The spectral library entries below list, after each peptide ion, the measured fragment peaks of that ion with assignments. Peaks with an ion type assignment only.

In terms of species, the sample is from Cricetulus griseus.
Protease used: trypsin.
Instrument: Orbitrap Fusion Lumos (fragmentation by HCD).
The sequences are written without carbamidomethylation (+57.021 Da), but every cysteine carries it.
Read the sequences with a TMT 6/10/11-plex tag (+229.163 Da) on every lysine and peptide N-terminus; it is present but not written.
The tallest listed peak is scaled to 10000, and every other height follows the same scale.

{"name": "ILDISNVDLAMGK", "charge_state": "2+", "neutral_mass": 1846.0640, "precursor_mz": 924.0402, "mz": [230.1702, 315.2593, 343.2545, 376.2761, 433.2966, 456.3379, 564.3377, 571.3648, 635.3749, 748.4579, 885.5232, 886.5205, 1099.6143], "relInt": [10000, 1382, 1947, 2751, 2178, 683, 574, 2469, 375, 529, 327, 327, 407], "annotation": ["intact tag", "a1", "b1", "y1", "y2", "b2", "y3", "b3", "y4", "y5", "b6", "b6 isotope", "b8"]}
ID confidence: near certain

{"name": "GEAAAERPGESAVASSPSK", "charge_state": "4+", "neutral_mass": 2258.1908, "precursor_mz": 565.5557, "mz": [230.1702, 280.6840, 376.2763, 463.3076, 560.3609, 599.3069, 633.8179, 642.8231, 647.3929, 678.3416, 727.8761, 734.4247, 763.3943, 797.9055, 806.9106, 897.4624], "relInt": [1500, 3372, 2277, 5449, 7490, 1403, 1892, 3374, 886, 10000, 4958, 887, 2378, 2605, 1042, 901], "annotation": ["intact tag", "y3++", "y1", "y2", "y3", "b10++", "b11-H2O++", "b11++", "y4", "b12++", "b13++", "y5", "b14++", "b15-H2O++", "b15++", "b7-NH3"]}
ID confidence: near certain

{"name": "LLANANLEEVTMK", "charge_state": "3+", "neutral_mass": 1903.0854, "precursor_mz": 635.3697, "mz": [183.1128, 186.0873, 201.1234, 230.1703, 241.0820, 243.1341, 259.0926, 315.2596, 343.2549, 376.2763, 456.3383, 507.3171, 527.3763, 608.3644, 641.4189, 684.4610, 707.4329, 712.4560, 798.5043, 809.4725, 818.4652, 826.4990, 836.4758, 911.5883, 939.5832, 965.5182, 1051.5992, 1068.6256, 1197.6675], "relInt": [546, 733, 792, 3489, 531, 734, 745, 481, 1708, 6436, 3611, 4976, 3914, 8203, 7520, 743, 2751, 5396, 1053, 697, 527, 10000, 2052, 466, 1624, 1157, 474, 1281, 937], "annotation": ["internal VT-H2O", "internal AN", "internal VT", "intact tag", "internal EE-H2O", "internal LE", "internal EE", "a1", "b1", "y1", "b2", "y2", "b3", "y3", "b4", "a5", "y4", "b5", "a6", "b6-NH3", "y5-H2O", "b6", "y5", "a7", "b7", "y6", "b8-NH3", "b8", "b9"]}
ID confidence: near certain

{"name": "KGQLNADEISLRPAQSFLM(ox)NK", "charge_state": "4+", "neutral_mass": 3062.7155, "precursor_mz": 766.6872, "mz": [120.0809, 230.1705, 376.2768, 386.7586, 443.3003, 490.3202, 500.3226, 573.3570, 593.3543, 657.8757, 686.4414, 714.4188, 748.9280, 750.6879, 750.9385, 757.9337, 884.0137, 885.5980, 1157.6550, 1216.6898], "relInt": [926, 7872, 3317, 2069, 922, 1269, 2487, 1817, 3353, 2851, 788, 1232, 812, 6769, 10000, 786, 1308, 949, 1036, 1292], "annotation": ["imm(F)", "intact tag", "y1", "b3++", "b4++", "y2", "b5++", "y3-CH4SO", "b7++", "b8++", "y4-CH4SO", "b9++", "b10-H2O++", "p-CH4SO++++", "p-CH4SO++++ isotope", "b10++", "b12-NH3++", "b4", "b17++", "y9-CH4SO"]}
ID confidence: near certain